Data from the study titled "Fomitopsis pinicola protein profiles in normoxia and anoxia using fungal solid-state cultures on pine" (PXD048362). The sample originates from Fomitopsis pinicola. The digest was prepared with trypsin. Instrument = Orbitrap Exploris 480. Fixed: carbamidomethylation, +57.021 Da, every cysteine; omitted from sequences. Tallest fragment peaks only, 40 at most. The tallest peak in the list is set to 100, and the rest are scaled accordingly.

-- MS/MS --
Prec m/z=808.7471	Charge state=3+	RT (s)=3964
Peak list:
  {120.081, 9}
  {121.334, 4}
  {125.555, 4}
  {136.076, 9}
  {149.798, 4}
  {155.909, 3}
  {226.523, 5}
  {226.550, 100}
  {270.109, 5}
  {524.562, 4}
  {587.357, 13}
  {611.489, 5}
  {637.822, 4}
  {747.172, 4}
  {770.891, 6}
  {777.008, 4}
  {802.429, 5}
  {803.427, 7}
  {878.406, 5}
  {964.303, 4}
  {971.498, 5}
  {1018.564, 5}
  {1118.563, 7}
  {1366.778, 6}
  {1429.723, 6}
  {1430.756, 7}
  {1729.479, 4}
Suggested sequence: VGTEGYFIQPTIFTDVKPHM(ox)K
Match confidence: uncertain
Competing matches: none close
Identified fragments:
y8 971.498
y9 1118.563
y12 1429.723
y13-NH3²⁺ 770.891
imm(F) 120.081
imm(Y) 136.076